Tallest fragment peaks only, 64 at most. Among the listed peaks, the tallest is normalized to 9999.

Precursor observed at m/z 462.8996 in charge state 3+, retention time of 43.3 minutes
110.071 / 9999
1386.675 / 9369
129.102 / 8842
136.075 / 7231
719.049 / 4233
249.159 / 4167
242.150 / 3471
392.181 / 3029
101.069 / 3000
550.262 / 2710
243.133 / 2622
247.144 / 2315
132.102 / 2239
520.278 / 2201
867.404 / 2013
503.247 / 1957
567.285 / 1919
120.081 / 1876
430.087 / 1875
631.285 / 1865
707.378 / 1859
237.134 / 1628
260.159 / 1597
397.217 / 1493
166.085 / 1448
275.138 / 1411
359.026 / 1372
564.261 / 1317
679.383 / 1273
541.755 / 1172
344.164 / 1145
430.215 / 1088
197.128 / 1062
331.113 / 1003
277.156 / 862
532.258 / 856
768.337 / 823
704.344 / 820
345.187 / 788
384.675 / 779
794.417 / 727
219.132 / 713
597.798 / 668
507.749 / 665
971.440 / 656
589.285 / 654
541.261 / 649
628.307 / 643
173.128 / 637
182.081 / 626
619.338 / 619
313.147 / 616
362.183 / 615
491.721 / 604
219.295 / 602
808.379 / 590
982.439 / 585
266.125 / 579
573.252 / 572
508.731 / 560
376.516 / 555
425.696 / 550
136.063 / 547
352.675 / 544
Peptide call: KYLDVHSM[+15.9949]HQL (0.99)
PTMs: oxidation on M8
Monoisotopic mass: 1385.6762 Da
Explained intensity: 52%
Bonds covered: 7 of 10
Protein's organism: Homo sapiens
Observed mass: 1385.677 Da
Fragment ions:
110.071 / 9999 <H immonium>
1386.675 / 9369 <precursor>
129.102 / 8842 <?>
136.075 / 7231 <Y immonium>
719.049 / 4233 <?>
249.159 / 4167 <?>
242.150 / 3471 <y2-H2O>
392.181 / 3029 <internal YLD>
101.069 / 3000 <?>
550.262 / 2710 <?>
243.133 / 2622 <y2-NH3>
247.144 / 2315 <?>
132.102 / 2239 <y1>
520.278 / 2201 <b4>
867.404 / 2013 <y7>
503.247 / 1957 <b4-NH3>
567.285 / 1919 <y5-CH4SO>
120.081 / 1876 <?>
430.087 / 1875 <?>
631.285 / 1865 <y5>
707.378 / 1859 <?>
237.134 / 1628 <?>
260.159 / 1597 <y2>
397.217 / 1493 <y3>
166.085 / 1448 <?>
275.138 / 1411 <b2-NH3>
359.026 / 1372 <?>
564.261 / 1317 <b9 2+>
679.383 / 1273 <?>
541.755 / 1172 <?>
344.164 / 1145 <?>
430.215 / 1088 <?>
197.128 / 1062 <?>
331.113 / 1003 <?>
277.156 / 862 <?>
532.258 / 856 <?>
768.337 / 823 <y6>
704.344 / 820 <y6-CH4SO>
345.187 / 788 <?>
384.675 / 779 <y6 2+>
794.417 / 727 <?>
219.132 / 713 <?>
597.798 / 668 <?>
507.749 / 665 <?>
971.440 / 656 <?>
589.285 / 654 <?>
541.261 / 649 <?>
628.307 / 643 <b10 2+>
173.128 / 637 <?>
182.081 / 626 <?>
619.338 / 619 <b5>
313.147 / 616 <?>
362.183 / 615 <?>
491.721 / 604 <y8 2+>
219.295 / 602 <?>
808.379 / 590 <?>
982.439 / 585 <y8>
266.125 / 579 <?>
573.252 / 572 <?>
508.731 / 560 <?>
376.516 / 555 <?>
425.696 / 550 <y7-NH3 2+>
136.063 / 547 <?>
352.675 / 544 <y6-CH4SO 2+>

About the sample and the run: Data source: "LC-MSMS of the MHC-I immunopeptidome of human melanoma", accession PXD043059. Organism of origin: Homo sapiens. Protease digestion: not performed. Acquired on orbitrap.